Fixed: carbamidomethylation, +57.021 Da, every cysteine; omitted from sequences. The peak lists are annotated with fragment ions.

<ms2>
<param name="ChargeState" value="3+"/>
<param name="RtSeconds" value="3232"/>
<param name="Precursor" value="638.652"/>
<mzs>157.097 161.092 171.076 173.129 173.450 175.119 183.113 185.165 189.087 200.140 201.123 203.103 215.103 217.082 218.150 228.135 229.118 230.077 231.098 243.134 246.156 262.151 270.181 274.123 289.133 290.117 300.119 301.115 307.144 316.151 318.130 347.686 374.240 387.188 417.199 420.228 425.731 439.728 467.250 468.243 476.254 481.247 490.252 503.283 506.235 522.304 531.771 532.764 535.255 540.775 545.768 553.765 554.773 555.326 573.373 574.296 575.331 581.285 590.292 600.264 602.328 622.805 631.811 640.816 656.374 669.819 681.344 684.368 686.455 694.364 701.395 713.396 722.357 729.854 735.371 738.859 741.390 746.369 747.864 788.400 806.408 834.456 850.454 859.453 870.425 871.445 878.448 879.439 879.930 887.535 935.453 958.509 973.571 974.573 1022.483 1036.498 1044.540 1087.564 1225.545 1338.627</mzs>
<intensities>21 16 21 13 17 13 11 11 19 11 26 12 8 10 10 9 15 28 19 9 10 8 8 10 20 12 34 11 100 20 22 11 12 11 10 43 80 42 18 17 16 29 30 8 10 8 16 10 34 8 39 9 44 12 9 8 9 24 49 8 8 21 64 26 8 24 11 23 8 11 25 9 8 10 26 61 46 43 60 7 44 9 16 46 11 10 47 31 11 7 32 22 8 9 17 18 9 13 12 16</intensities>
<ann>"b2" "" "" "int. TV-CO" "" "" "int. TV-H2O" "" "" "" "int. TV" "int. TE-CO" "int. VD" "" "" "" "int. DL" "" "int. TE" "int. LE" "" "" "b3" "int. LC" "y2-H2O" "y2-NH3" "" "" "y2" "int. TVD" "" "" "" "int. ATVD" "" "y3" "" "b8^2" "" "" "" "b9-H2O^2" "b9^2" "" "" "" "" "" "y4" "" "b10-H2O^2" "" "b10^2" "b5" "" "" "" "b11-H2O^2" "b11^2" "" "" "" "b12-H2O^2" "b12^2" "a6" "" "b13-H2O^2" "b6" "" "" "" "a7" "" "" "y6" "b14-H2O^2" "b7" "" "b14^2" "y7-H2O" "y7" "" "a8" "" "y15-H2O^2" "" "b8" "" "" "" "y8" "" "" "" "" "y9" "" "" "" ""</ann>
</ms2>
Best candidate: GVLEREGHTEATVDLCK
Confidence: confident, 99%
Lower-ranked matches: none
Mods: only the fixed ones
Molecular formula: C79H132N24O29S
Calculated mass: 1912.9313 Da
Backbone bonds with an ion: 13 of 16
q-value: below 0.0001
Protein: Riboflavin biosynthesis protein RibBA (ribA, D5RAX5)
Location: 135-151

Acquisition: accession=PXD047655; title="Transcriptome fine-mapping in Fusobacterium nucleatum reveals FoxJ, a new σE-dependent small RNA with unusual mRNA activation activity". Source species: Fusobacterium nucleatum subsp. nucleatum ATCC 23726. Recorded for this sample: strain: ATCC 23726; material: cells; genome: NZ_CP028109.1. Protease: trypsin. Spectra were acquired by HCD fragmentation; the instrument was Orbitrap Fusion.